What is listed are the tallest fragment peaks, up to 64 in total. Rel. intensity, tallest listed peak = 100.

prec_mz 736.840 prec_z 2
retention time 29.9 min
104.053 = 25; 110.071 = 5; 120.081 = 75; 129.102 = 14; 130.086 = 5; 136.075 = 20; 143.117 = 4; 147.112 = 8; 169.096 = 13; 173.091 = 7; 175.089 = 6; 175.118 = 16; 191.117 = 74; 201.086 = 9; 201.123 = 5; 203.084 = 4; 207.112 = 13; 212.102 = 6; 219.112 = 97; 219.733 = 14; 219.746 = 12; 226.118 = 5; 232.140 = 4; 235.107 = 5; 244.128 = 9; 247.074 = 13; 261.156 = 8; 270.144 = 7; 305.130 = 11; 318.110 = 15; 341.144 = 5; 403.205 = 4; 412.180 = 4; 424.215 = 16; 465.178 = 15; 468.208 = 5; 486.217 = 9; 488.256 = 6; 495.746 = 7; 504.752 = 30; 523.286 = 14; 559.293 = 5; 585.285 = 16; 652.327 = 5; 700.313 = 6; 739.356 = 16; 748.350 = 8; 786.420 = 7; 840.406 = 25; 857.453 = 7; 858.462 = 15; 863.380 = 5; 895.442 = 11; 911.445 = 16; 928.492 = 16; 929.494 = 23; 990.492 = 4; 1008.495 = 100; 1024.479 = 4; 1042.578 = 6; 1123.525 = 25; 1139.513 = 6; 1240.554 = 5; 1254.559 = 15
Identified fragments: 104.053 [immonium M]; 120.081 [immonium F]; 129.102 [y1-H2O+]; 130.086 [y1-NH3+]; 136.075 [immonium Y]; 147.112 [y1+]; 169.096 [PA internal]; 173.091 [AT internal]; 175.089 [AM-CO internal]; 191.117 [a2+]; 203.084 [AM internal]; 219.112 [b2+]; 244.128 [y2-NH3+]; 247.074 [MD internal]; 261.156 [y2+]; 270.144 [PAT internal]; 318.110 [AMD internal]; 424.215 [y3+]; 465.178 [b4+]; 486.217 [PATSE internal]; 495.746 [y9-H2O++]; 504.752 [y9++]; 523.286 [y4+]; 585.285 [PATSEV internal]; 652.327 [y5+]; 739.356 [y6+]; 840.406 [y7+]; 911.445 [y8+]; 990.492 [y9-H2O+]; 1008.495 [y9+]; 1123.525 [y10+]; 1254.559 [y11+]
Proposed sequence: FAMDPATSEVYNK [very strong, 99%]
Mods: none | Elemental formula: C65H97N15O22S | Calculated mass: 1471.6653 Da | Intensity explained: 73% | Bond coverage: 11 of 12 | Precursor neutral mass: 1471.665 Da

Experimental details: Sample details: organism: Homo sapiens; material: ancient dental calculus; protein fraction: insoluble (GuHCl). Protease used: trypsin.